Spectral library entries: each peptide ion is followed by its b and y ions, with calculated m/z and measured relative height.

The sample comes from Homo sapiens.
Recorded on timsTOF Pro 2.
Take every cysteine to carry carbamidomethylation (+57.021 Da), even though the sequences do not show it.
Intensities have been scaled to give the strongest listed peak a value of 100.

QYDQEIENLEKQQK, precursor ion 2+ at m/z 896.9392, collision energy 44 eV
403.230 : 93 (y3); 535.215 : 41 (b4); 660.367 : 89 (y5)
773.452 : 36 (y6); 777.341 : 100 (b6); 887.495 : 62 (y7)
1016.537 : 80 (y8); 1020.427 : 73 (b8); 1386.722 : 81 (y11)

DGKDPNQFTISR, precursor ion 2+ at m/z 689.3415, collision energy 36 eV
416.178 : 100 (b4); 623.351 : 57 (y5); 751.410 : 38 (y6)
865.453 : 56 (y7); 962.505 : 68 (y8); 1003.448 : 74 (b9)
1077.532 : 76 (y9); 1203.564 : 54 (b11)

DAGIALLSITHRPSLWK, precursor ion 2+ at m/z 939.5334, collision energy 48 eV
357.177 : 59 (b4); 428.214 : 75 (b5); 541.298 : 79 (b6)
630.361 : 69 (y5); 654.382 : 78 (b7); 923.521 : 60 (y7)
1024.569 : 27 (y8); 1092.605 : 65 (b11); 1224.685 : 60 (y10)
1248.706 : 83 (b12); 1337.769 : 100 (y11)

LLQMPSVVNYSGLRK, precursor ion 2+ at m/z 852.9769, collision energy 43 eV
227.175 : 48 (b2); 303.214 : 33 (y2); 355.234 : 64 (b3)
473.319 : 41 (y4); 486.274 : 100 (b4); 560.352 : 29 (y5)
723.415 : 44 (y6); 769.428 : 30 (b7); 837.458 : 28 (y7)
868.496 : 28 (b8); 936.526 : 32 (y8); 982.539 : 27 (b9)
1035.595 : 33 (y9); 1122.627 : 46 (y10); 1145.602 : 25 (b10)
1219.679 : 60 (y11); 1232.634 : 31 (b11); 1289.656 : 50 (b12)
1350.720 : 31 (y12); 1478.778 : 28 (y13)

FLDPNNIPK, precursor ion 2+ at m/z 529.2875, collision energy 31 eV
244.166 : 44 (y2); 357.250 : 37 (y3); 376.187 : 47 (b3)
471.293 : 32 (y4); 585.336 : 75 (y5); 682.388 : 47 (y6)
701.325 : 49 (b6); 797.415 : 100 (y7); 814.409 : 38 (b7)
910.499 : 19 (y8)

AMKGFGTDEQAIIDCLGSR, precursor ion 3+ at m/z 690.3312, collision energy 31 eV
319.172 : 43 (y3); 410.703 : 14 (y7 2+); 432.257 : 24 (y4)
467.245 : 51 (y8 2+); 469.208 : 23 (b9 2+); 533.237 : 43 (b10 2+)
566.793 : 39 (y10 2+); 568.756 : 26 (b11 2+); 592.287 : 25 (y5)
592.291 : 26 (b6); 625.298 : 49 (b12 2+); 631.314 : 23 (y11 2+)
681.840 : 48 (b13 2+); 693.339 : 14 (b7); 707.314 : 100 (y6)
739.351 : 34 (y13 2+); 739.353 : 23 (b14 2+); 808.366 : 16 (b8)
819.369 : 34 (b15 2+); 820.398 : 70 (y7); 933.482 : 26 (y8)
933.954 : 8 (y17 2+); 937.408 : 19 (b9); 1004.519 : 18 (y9)
1065.467 : 13 (b10); 1132.578 : 3 (y10); 1136.504 : 35 (b11)
1249.588 : 3 (b12); 1362.672 : 12 (b13)

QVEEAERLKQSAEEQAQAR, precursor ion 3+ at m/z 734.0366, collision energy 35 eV
357.177 : 46 (b3); 374.215 : 53 (y3); 445.252 : 57 (y4)
557.257 : 25 (b5); 559.265 : 52 (y10 2+); 573.310 : 49 (y5)
606.323 : 74 (b10 2+); 649.839 : 54 (b11 2+); 679.855 : 51 (y12 2+)
685.357 : 57 (b12 2+); 686.299 : 94 (b6); 702.353 : 28 (y6)
749.878 : 79 (b13 2+); 831.396 : 58 (y7); 842.400 : 26 (b7)
857.945 : 55 (y15 2+); 902.433 : 78 (y8); 922.466 : 56 (y16 2+)
955.484 : 17 (b8); 977.977 : 100 (b17 2+); 986.988 : 47 (y17 2+)
989.465 : 37 (y9); 1036.522 : 56 (y18 2+); 1083.579 : 40 (b9)
1117.523 : 62 (y10); 1245.618 : 48 (y11)